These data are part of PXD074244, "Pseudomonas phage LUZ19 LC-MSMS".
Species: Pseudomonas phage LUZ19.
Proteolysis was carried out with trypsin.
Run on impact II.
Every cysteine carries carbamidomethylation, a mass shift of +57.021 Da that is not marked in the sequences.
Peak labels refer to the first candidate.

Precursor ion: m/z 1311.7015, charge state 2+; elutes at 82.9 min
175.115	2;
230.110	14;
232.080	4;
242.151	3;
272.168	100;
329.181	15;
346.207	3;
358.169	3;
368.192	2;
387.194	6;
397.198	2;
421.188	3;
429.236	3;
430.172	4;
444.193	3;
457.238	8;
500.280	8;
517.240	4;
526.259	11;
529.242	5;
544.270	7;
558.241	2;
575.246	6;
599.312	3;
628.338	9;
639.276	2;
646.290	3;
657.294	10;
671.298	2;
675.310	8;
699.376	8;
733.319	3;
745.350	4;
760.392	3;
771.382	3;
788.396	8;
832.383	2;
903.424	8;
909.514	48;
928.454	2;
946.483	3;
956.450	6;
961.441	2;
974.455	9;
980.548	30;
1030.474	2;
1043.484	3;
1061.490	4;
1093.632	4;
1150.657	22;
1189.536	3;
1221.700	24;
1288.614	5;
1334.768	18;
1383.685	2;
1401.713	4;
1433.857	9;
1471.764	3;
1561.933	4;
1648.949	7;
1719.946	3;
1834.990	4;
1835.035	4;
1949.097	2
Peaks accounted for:
272.168  y(2) +PR
387.194  y(3) +D
500.280  y(4) +L
628.338  y(5) +Q
699.376  y(6) +A
909.514  y(8) +PI
980.548  y(9) +A
1093.632  y(10) +L
1150.657  y(11) +G
1221.700  y(12) +A
1334.768  y(13) +I
1433.857  y(14) +V
1648.949  y(16) +SQ
1719.946  y(17) +A
1834.990  y(18) +N[Deamidated]
230.110  b(3) +SAA
329.181  b(4) +V
457.238  b(5) +Q
544.270  b(6) +S
675.310  b(7) +M
788.396  b(8) +L
903.424  b(9) +N[Deamidated]
974.455  b(10) +A
1061.490  b(11) +S
1189.536  b(12) +Q
1288.614  b(13) +V
1401.713  b(14) +I
526.259  b(6)-H2O
657.294  b(7)-H2O
771.382  b(8)-NH3
956.450  b(10)-H2O
1043.484  b(11)-H2O
1383.685  b(14)-H2O
242.151  internal QL
Putative peptide: SAAVQSMLN[Deamidated]ASQVIAGLAPIAQLDPR [99%]
Modified residues: deamidation on N9 | Chemical formula: C113H192N32O37S | Matched intensity: 82% | Cleavages seen: 21 of 25 | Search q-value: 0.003 | Source protein: Head-tail connector protein (gp30, A9J7B4) | Measured neutral mass: 2621.388 Da | Order not shown by the fragments: S1-A3, P19-I20, P25-R26